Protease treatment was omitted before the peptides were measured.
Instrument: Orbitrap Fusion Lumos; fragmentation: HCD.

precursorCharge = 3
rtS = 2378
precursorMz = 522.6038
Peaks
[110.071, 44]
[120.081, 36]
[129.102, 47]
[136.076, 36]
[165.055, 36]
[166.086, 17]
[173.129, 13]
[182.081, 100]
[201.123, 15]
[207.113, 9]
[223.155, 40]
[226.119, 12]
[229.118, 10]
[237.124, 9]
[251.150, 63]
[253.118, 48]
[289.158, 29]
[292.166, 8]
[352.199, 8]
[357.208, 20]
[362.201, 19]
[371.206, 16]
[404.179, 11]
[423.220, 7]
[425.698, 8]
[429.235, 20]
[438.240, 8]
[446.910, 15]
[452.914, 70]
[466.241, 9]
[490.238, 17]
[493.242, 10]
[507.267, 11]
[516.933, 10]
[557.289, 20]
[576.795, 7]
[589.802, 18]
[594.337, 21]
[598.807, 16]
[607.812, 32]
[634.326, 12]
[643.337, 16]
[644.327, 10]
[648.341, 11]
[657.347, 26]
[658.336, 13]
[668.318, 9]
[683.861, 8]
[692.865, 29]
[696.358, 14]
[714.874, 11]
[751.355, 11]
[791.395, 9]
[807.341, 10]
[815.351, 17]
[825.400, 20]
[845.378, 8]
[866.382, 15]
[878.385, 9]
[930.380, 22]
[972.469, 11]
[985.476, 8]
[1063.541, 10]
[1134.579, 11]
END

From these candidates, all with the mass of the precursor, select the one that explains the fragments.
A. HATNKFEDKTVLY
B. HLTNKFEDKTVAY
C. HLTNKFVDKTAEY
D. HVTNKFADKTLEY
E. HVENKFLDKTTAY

Option: B; peptide: HLTNKFEDKTVAY.

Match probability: 0.99
Peak identities:
182.081  y1
251.150  b2
253.118  y2
110.071  imm H
223.155  a2
136.076  imm Y
120.081  imm F
607.812  b10 2+
692.865  b12 2+
289.158  b5-NH3 2+
657.347  b11 2+
594.337  b5
825.400  y7
557.289  b9 2+
362.201  b6-H2O 2+
371.206  b6 2+
598.807  b10-H2O 2+
201.123  int. TV
696.358  y6
658.336  y11 2+
173.129  int. TV-CO
714.874  y12 2+
648.341  b11-H2O 2+
972.469  y8
493.242  b8 2+
516.933  p-NH3 3+
466.241  b4
683.861  b12-H2O 2+
352.199  b3
985.476  b8